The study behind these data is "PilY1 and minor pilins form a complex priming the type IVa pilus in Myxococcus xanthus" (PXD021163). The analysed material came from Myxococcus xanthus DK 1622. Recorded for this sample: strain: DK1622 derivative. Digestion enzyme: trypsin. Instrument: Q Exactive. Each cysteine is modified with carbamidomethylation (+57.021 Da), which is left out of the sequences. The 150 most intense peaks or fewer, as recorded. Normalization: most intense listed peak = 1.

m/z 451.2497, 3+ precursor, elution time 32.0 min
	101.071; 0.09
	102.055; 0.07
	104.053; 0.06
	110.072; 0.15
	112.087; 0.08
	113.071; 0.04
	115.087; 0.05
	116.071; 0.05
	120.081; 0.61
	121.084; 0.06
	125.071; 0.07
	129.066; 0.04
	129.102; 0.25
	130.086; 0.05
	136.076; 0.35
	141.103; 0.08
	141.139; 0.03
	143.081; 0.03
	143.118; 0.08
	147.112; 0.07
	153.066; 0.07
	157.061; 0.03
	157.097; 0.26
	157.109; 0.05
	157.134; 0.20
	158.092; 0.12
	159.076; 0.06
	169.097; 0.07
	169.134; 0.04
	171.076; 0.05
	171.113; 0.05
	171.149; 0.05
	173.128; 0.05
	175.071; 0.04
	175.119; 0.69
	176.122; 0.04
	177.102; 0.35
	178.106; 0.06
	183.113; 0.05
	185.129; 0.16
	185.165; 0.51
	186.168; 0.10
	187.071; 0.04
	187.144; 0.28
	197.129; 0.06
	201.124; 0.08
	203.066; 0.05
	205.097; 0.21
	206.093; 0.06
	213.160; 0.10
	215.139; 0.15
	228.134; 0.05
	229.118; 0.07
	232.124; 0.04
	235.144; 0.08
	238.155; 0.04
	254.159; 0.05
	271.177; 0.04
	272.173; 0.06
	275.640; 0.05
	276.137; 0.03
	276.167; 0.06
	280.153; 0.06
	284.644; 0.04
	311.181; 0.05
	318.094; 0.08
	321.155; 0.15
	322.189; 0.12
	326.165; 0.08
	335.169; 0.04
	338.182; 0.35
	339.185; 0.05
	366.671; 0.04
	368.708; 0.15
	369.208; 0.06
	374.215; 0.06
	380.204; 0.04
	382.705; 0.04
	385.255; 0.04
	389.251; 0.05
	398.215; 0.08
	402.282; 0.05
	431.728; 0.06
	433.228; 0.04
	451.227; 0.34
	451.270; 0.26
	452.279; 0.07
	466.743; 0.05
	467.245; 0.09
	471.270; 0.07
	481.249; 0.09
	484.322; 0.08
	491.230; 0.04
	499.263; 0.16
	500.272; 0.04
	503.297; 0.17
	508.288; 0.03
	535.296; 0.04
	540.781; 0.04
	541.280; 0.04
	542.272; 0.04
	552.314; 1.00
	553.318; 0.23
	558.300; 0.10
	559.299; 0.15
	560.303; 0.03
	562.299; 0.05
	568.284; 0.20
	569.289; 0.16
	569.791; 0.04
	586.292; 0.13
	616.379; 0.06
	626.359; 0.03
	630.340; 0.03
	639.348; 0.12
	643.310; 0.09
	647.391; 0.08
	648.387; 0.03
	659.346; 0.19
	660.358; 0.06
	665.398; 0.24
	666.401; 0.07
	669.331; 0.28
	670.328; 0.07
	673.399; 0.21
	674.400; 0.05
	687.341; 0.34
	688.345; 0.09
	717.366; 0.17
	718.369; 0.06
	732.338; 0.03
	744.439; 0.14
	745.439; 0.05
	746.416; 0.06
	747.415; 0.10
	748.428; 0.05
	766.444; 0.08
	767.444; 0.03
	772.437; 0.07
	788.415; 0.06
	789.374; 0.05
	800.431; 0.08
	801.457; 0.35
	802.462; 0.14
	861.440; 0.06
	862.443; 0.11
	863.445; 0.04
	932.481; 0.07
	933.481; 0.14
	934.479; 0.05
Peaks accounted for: 175.119 y1; 338.182 y2; 552.314 y4; 665.398 y5; 766.444 y6; 254.159 b2; 311.181 b3; 398.215 b4; 499.263 b5; 586.292 b6; 687.341 b7; 800.431 b8; 157.109 y1-H2O; 158.092 y1-NH3; 321.155 y2-NH3; 647.391 y5-H2O; 380.204 b4-H2O; 481.249 b5-H2O; 568.284 b6-H2O; 284.644 b6-H2O++; 669.331 b7-H2O; 335.169 b7-H2O++; 471.270 a5; 558.300 a6; 659.346 a7; 112.087 imm R-NH3; 136.076 imm Y; 176.122 y1 M+1; 339.185 y2 M+1; 553.318 y4 M+1; 569.289 b6-H2O M+1; 666.401 y5 M+1; 688.345 b7 M+1; 767.444 y6 M+1
Leading candidate: RPGSTSTLTLYR
Conf.: 99%
Also possible: -
Modifications: none | Elemental formula: C58H98N18O19 | Theoretical neutral mass: 1350.7256 Da | Explained intensity: 35% | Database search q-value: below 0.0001 | Organism: Myxococcus xanthus
Probable second peptide in the scan: VGAGLNITR [z=2] - 157.097 b2; 228.134 b3; 276.167 y2; 389.251 y3; 503.297 y4; 616.379 y5; 673.399 y6; 744.439 y7; 801.457 y8